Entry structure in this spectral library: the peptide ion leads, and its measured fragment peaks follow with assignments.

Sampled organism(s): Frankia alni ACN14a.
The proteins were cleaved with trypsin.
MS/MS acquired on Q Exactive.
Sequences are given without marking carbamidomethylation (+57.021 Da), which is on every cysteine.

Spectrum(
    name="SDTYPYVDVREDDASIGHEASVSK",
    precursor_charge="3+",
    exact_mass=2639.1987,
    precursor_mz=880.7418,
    data={203.066: (16.07, "b2"), 233.128: (5.06, "int. YP-CO"), 234.146: (5.63, "y2"), 237.123: 12.67, 258.108: 3.53, 260.087: 1.55, 261.123: (6.61, "int. YP"), 276.118: (4.04, "a3"), 286.104: (35.38, "b3-H2O"), 304.075: 1.54, 304.114: (46.10, "b3"), 360.190: (1.46, "int. PYV"), 379.196: (3.29, "y7^2"), 403.160: 2.62, 407.705: (2.93, "y8^2"), 420.243: (5.41, "y4"), 421.172: 11.84, 422.170: 1.45, 439.184: 5.48, 449.168: (8.72, "b4-H2O"), 475.220: (5.73, "int. PYVD"), 491.282: (7.17, "y5"), 620.324: (6.86, "y6"), 624.282: 2.41, 725.354: 22.62, 757.382: (4.46, "y7"), 777.863: 3.21, 779.707: (2.68, "y21^3"), 780.038: (6.87, "y21^3 13C"), 814.403: (13.14, "y8"), 842.387: 5.91, 850.414: (18.29, "y16^2"), 877.909: 4.62, 907.929: (6.39, "y17^2"), 912.415: 9.53, 921.421: 8.97, 927.489: (1.60, "y9"), 957.460: (9.73, "y18^2"), 961.947: 6.84, 962.448: 8.91, 970.951: 3.62, 971.455: 5.45, 974.454: 4.17, 1005.458: 3.48, 1014.488: 5.87, 1014.969: 4.38, 1023.478: 3.37, 1038.996: (10.14, "y19^2"), 1078.528: (6.38, "y20-H2O^2"), 1079.022: (13.22, "y20-NH3^2"), 1085.562: (7.95, "y11"), 1087.524: (100.00, "y20^2"), 1089.476: 12.68, 1160.535: (3.22, "y21-NH3^2"), 1169.063: (8.84, "y21^2"), 1200.578: (4.75, "y12"), 1219.570: (3.88, "y22^2"), 1247.552: (3.26, "b23^2"), 1360.631: 5.76, 1417.659: 4.58, 1554.722: 1.49, 1555.678: 2.79, 1683.761: 2.96, 1754.797: 1.56}
)
Probability: 0.99

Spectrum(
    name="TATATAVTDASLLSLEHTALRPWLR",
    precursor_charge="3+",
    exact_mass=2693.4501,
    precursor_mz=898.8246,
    data={212.103: 2.67, 226.118: (7.33, "int. ATA-H2O"), 228.135: 2.51, 229.118: 3.46, 230.114: 2.89, 238.118: 3.64, 244.130: (2.28, "int. ATA"), 255.145: 2.29, 256.129: (28.58, "b3-H2O"), 272.158: 2.69, 274.140: (17.61, "b3"), 299.172: 6.06, 301.150: 2.23, 309.156: 6.05, 327.166: (27.04, "b4-H2O"), 345.177: (9.15, "b4"), 357.179: 2.12, 392.192: 3.58, 398.197: 2.59, 410.203: 12.09, 426.235: 3.73, 428.214: (9.84, "b5-H2O"), 444.247: 2.51, 446.226: (3.18, "b5"), 455.223: 2.04, 463.230: 5.33, 481.241: (15.91, "int. LEHT"), 499.251: (14.00, "b6-H2O"), 517.262: (4.74, "b6"), 571.334: (8.51, "y4"), 575.337: (7.14, "y9^2"), 580.310: 3.50, 598.321: (6.50, "b7-H2O"), 616.332: (2.10, "b7"), 739.916: (7.47, "y12^2"), 796.458: (9.01, "y13^2"), 835.461: 2.26, 852.999: (6.84, "y14^2"), 896.516: (17.51, "y15^2"), 923.525: (4.31, "y16-NH3^2"), 932.035: (44.34, "y16^2"), 981.040: (3.13, "y17-NH3^2"), 989.549: (31.09, "y17^2"), 1018.057: 4.62, 1031.067: (4.96, "y18-H2O^2"), 1031.563: (9.42, "y18-NH3^2"), 1040.072: (100.00, "y18^2"), 1067.581: 2.03, 1080.605: (4.40, "y19-H2O^2"), 1081.097: (7.05, "y19-NH3^2"), 1089.608: (74.89, "y19^2"), 1116.125: (4.35, "y20-H2O^2"), 1116.619: (7.58, "y20-NH3^2"), 1125.130: (57.61, "y20^2"), 1132.641: (2.13, "y9-NH3"), 1149.664: (5.10, "y9"), 1153.644: 2.75, 1154.627: 2.39, 1166.649: (5.68, "y21-H2O^2"), 1175.657: (56.70, "y21^2"), 1202.172: (4.15, "y22-H2O^2"), 1211.174: (23.16, "y22^2"), 1252.688: (3.04, "y23-H2O^2"), 1261.686: (16.11, "y23^2")}
)
Probability: 0.99

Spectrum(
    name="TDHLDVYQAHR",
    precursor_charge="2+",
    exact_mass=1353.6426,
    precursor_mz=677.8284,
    data={110.072: (60.05, "immonium H"), 114.605: 2.51, 129.102: 4.04, 138.066: 3.62, 156.077: 18.48, 157.097: 3.28, 157.133: 8.42, 175.119: (44.23, "y1"), 185.093: 2.67, 185.129: 4.53, 215.473: 4.27, 223.156: (13.78, "int. HL-CO"), 251.151: (19.02, "int. HL"), 253.093: (4.88, "int. DH"), 281.090: 3.10, 292.104: 3.24, 312.178: (9.77, "y2"), 336.131: (23.37, "b3-H2O"), 354.141: (64.43, "b3"), 366.181: (4.65, "int. DHL"), 369.226: 28.98, 383.215: (8.25, "y3"), 467.226: (12.62, "b4"), 511.274: (9.58, "y4"), 560.786: (2.82, "y9-H2O^2"), 561.281: (3.66, "y9-NH3^2"), 564.245: (4.06, "b5-H2O"), 569.793: (33.12, "y9^2"), 582.252: (18.58, "b5"), 592.244: 2.70, 619.832: 5.25, 627.311: (4.54, "y10^2"), 654.806: 4.04, 660.322: 4.52, 668.833: 13.87, 669.321: (14.76, "precursor-NH3^2"), 674.338: (31.59, "y5"), 681.322: (5.18, "b6"), 773.407: (33.17, "y6"), 855.439: 2.75, 871.405: (3.85, "y7-NH3"), 875.894: 4.31, 888.433: (100.00, "y7"), 888.627: 3.87, 984.504: 3.55, 1001.517: (52.47, "y8")}
)
Probability: 0.99

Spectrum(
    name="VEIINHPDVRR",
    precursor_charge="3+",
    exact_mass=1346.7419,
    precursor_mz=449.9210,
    data={101.071: 3.85, 102.055: (14.05, "immonium E"), 110.072: (31.86, "immonium H"), 112.087: (8.40, "immonium R-NH3"), 120.081: 3.59, 127.087: 3.16, 129.103: 27.29, 130.065: 3.74, 130.086: 7.19, 136.076: 5.44, 141.102: 4.35, 147.113: 10.01, 157.109: (5.04, "y1-H2O"), 157.134: 19.67, 175.119: (51.03, "y1"), 183.113: 6.92, 185.128: 5.20, 186.123: 9.28, 199.181: (11.27, "int. II-CO"), 201.124: (68.46, "a2"), 213.087: (3.66, "int. PD"), 215.139: (7.31, "int. EI-CO"), 215.648: (35.21, "y3^2"), 224.114: (4.75, "int. NH-CO"), 227.174: (3.86, "int. II"), 229.119: (50.05, "b2"), 235.082: 4.32, 243.134: (5.37, "int. EI"), 252.109: (10.33, "int. NH"), 272.171: 5.82, 274.188: 8.98, 275.171: 4.78, 321.688: (10.39, "y5^2"), 342.202: (3.48, "b3"), 361.027: 8.51, 363.025: 14.51, 365.193: (6.35, "int. INH"), 370.257: 3.80, 386.216: 7.41, 390.216: (13.88, "y6^2"), 413.263: (5.51, "y3-NH3"), 430.288: (18.46, "y3"), 434.028: 3.39, 438.727: (9.95, "y7-NH3^2"), 447.237: (26.10, "y7^2"), 468.258: (3.80, "int. PDVR"), 478.277: (4.28, "int. IINH"), 486.266: 4.40, 495.266: (6.85, "y8-NH3^2"), 501.238: 8.67, 503.781: (52.64, "y8^2"), 509.265: 3.55, 530.266: 6.88, 551.314: (3.74, "b5-H2O"), 551.810: (12.56, "y9-NH3^2"), 560.324: (100.00, "y9^2"), 572.287: 6.25, 607.322: 4.79, 615.840: (14.16, "y10-H2O^2"), 624.356: (5.97, "y5-H2O"), 624.845: (56.88, "y10^2"), 642.368: (19.03, "y5"), 690.353: 5.66, 945.521: 3.69}
)
Probability: 0.99

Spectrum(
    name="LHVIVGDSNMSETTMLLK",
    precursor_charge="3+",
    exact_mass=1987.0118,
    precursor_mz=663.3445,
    data={147.113: (24.05, "y1"), 159.092: 14.07, 175.119: 40.53, 183.149: 33.32, 185.128: 14.01, 185.165: (17.91, "int. VI-CO"), 201.123: 13.38, 202.082: (16.27, "int. SN"), 211.144: 39.04, 213.160: (12.33, "int. VI"), 234.125: 15.37, 251.150: (73.86, "b2"), 260.197: (32.08, "y2"), 272.172: 19.20, 324.227: 20.06, 350.219: (82.89, "b3"), 373.281: (19.58, "y3"), 388.232: 16.81, 406.187: 28.78, 411.235: 14.80, 423.751: 16.68, 455.758: 22.03, 458.233: 11.78, 463.303: (48.55, "b4"), 464.764: 11.77, 504.321: (16.85, "y4"), 521.213: 17.01, 521.305: 21.43, 556.826: 16.21, 562.372: (42.08, "b5"), 585.336: 28.60, 605.368: (19.75, "y5"), 622.260: 48.71, 628.341: 15.24, 656.373: 40.36, 693.299: 71.32, 706.418: (54.01, "y6"), 734.422: (26.50, "b7"), 743.366: 15.06, 769.459: 45.00, 803.441: (18.02, "b8-H2O"), 806.381: 37.06, 818.438: (28.32, "y7-NH3"), 821.458: (21.32, "b8"), 823.497: 13.41, 835.461: (47.16, "y7"), 846.499: 16.51, 877.416: 32.77, 882.539: 22.50, 889.475: 34.92, 917.486: (19.71, "b9-H2O"), 922.492: (100.00, "y8"), 928.521: 63.81, 929.487: 27.21, 930.449: 17.02, 935.492: (43.15, "b9"), 948.462: 26.35, 959.578: 13.01, 961.519: 12.97, 1002.557: 25.81, 1041.599: 13.31, 1053.537: (16.32, "y9"), 1115.641: 19.86, 1183.680: 20.88}
)
Probability: 0.99